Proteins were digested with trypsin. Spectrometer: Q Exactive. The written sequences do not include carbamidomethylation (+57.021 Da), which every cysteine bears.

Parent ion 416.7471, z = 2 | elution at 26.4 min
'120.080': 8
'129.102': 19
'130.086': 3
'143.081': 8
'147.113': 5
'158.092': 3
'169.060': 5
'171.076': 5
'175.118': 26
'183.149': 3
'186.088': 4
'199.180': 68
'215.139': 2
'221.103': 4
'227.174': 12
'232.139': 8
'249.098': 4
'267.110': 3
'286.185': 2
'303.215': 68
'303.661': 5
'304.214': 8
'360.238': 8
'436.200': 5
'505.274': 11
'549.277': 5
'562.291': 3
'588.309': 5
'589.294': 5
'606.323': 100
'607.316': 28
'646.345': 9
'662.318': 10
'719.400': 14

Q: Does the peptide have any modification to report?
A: The answer is no.

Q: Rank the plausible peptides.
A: LITSDKR
Match confidence: 98%

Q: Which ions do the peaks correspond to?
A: {"y5": 606.323, "y2": 303.215, "a2": 199.180, "y1": 175.118, "y6": 719.400, "b2": 227.174, "y4": 505.274, "y5-NH3": 589.294, "y5++": 303.661, "y5-H2O": 588.309, "y1-NH3": 158.092, "internal IT": 215.139, "y2-NH3": 286.185}

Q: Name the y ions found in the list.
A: y1, y2, y4, y5 and y6.

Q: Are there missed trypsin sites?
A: The count is 1, after K6.